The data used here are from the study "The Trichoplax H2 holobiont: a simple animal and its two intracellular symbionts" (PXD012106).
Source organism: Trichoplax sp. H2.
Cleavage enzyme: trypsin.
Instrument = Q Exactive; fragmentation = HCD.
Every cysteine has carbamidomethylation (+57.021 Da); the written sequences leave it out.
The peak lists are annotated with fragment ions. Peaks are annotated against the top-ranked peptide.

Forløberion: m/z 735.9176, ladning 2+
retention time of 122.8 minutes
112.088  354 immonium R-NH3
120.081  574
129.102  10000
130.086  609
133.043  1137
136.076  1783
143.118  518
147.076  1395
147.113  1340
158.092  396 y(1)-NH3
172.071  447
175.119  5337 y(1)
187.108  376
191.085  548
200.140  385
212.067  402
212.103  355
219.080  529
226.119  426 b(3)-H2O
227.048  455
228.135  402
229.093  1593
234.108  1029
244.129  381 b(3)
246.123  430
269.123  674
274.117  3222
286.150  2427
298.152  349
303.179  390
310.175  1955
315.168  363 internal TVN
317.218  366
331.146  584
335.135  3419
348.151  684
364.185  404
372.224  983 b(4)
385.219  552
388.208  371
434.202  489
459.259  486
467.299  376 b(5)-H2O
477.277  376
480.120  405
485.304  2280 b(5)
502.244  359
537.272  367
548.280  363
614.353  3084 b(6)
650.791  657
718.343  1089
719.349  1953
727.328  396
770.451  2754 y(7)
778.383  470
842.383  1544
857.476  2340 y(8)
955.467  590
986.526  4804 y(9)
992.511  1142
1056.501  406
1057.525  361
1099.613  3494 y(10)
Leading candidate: SGVKIESPALTVNR (highly likely)
Modifications: none; Elemental formula: C63H111N19O21; Matched intensity: 35%; Cleavages seen: 6 of 13; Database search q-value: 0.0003; From protein: 3-ketoacyl-CoA thiolase, mitochondrial (TRIADDRAFT_19473, B3RLS6); Residues: 77-90; Observed mass: 1469.821 Da